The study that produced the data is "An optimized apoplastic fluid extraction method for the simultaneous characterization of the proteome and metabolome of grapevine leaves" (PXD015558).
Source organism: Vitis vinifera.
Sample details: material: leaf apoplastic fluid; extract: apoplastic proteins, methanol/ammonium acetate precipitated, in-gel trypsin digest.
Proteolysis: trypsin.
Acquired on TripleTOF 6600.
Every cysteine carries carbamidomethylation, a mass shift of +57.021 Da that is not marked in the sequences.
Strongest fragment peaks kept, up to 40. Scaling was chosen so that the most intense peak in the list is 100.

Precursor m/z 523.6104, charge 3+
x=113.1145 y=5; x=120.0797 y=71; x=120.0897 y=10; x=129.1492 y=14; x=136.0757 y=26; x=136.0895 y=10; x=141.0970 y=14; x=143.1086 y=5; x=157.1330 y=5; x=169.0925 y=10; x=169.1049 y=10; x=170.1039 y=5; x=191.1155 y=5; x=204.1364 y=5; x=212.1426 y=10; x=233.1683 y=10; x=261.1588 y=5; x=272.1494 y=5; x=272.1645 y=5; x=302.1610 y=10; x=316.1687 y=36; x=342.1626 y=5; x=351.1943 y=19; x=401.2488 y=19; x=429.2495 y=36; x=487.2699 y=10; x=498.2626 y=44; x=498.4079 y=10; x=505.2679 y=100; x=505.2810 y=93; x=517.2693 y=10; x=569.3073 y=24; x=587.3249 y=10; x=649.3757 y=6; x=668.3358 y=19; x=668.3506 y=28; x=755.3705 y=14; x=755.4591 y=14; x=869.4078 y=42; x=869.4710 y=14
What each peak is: imm F = 120.0797, imm Y = 136.0757, a2 = 141.0970, b2 = 169.0925, y2 = 204.1364, internal FL-CO = 233.1683, internal FL = 261.1588, internal LSA = 272.1645, b3 = 316.1687, y3 = 351.1943, a4 = 401.2488, b4 = 429.2495, b5-H2O = 498.2626, y5 = 505.2810, b6-H2O = 569.3073, b6 = 587.3249, y6 = 668.3358, y7 = 755.3705, y8 = 869.4078
Putative peptide: [Delta:H(2)C(2)]-AAFLSALNSYPGFGK
Confidence in the match: 90%
Calculated monoisotopic mass: 1567.8035 Da; Bond coverage: 10 of 14; Neutral mass: 1567.809 Da